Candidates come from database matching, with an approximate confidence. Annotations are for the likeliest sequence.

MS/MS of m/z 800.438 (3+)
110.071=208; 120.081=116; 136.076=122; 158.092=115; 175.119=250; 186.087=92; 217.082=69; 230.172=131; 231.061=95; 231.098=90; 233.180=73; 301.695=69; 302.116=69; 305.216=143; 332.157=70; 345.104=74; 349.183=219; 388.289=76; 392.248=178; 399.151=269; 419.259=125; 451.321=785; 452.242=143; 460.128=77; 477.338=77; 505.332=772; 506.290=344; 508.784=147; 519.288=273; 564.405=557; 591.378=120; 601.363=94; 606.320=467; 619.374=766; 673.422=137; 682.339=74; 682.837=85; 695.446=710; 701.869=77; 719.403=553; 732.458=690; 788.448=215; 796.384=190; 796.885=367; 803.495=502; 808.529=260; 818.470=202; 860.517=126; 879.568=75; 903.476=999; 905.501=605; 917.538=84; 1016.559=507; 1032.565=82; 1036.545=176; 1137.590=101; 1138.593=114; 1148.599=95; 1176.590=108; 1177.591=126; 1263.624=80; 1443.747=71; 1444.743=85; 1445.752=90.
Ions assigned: {"y1 +K(+304.21)": 451.321, "y2 +L": 564.405, "y3 +M": 695.446, "y4 +I": 808.529, "y5 +A": 879.568, "b1 +(+304.21)-S": 392.248, "b2 +L": 505.332, "b4 +PA": 673.422, "b5 +D": 788.448, "b6 +D": 903.476, "b7 +L": 1016.559, "b8 +C(+57.02)": 1176.590, "a2": 477.338, "a8": 1148.599, "internal PADD": 399.151, "intact tag": 305.216, "b8+i": 1177.591}
Ranked matches:
1. (+304.21)-SLPADDLC(+57.02)TENAIMLK(+304.21): probable, 90%
Mods: a TMTpro tag on the N-terminus, carbamidomethylation on C8 and a TMTpro tag on K16
Intensity explained: 40%
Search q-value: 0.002
Observed mass: 2398.292 Da
Peptide ends: one end was not made by the enzyme
Order not shown by the fragments: P3-A4, T9-N11

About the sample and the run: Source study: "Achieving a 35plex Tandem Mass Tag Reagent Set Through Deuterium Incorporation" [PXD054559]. This sample is of Homo sapiens origin. Enzyme used for proteolysis: trypsin. Fragmentation: HCD.